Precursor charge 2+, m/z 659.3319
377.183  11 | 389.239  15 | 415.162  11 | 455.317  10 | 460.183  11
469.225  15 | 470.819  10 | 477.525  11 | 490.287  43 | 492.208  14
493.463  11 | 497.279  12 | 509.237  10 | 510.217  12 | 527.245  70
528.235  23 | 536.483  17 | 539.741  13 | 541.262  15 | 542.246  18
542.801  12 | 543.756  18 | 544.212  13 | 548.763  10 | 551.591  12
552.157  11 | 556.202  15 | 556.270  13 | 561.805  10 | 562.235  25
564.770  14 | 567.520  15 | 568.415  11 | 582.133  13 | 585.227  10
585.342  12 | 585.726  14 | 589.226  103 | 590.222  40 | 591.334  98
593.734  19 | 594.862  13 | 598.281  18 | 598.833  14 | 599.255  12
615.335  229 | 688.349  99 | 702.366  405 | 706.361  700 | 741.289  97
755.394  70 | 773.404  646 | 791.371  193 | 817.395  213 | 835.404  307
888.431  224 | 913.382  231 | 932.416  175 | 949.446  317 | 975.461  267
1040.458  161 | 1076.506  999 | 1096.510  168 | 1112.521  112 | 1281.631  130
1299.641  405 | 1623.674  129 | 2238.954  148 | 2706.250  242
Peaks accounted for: {"389.24": "y3", "527.25": "b5-H2O", "528.24": "b5-NH3", "598.28": "b6-H2O", "615.34": "y5", "702.37": "y6", "755.39": "y7-H2O", "773.40": "y7", "888.43": "y8", "975.46": "y9", "1040.46": "b10-H2O", "1076.51": "y10"}
Likeliest peptide: QLTSDASPEELK
Match confidence: 0.99
Runners-up: -
Formula: C55H92N14O23; Monoisotopic mass: 1316.6460 Da; Precursor error: +2.5 ppm; Share of listed intensity explained: 41%; Source protein: Spore coat protein, manganese catalase (cotD, Q181Y5); Protein's organism: Clostridioides difficile; Measured neutral mass: 1316.649 Da; Specificity: one end was not made by the enzyme; Order not fixed by the main ion series: Q1-L2, P8-E9, E10-K12

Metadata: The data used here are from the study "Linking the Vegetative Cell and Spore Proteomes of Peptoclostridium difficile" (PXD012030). The sample is from Clostridioides difficile 630. Conditions of this sample: strain: 630; method: 15N metabolic labelling; ZIC-HILIC fractionation; nanoLC FT-ICR MS/MS. Peptides were generated by digestion with trypsin.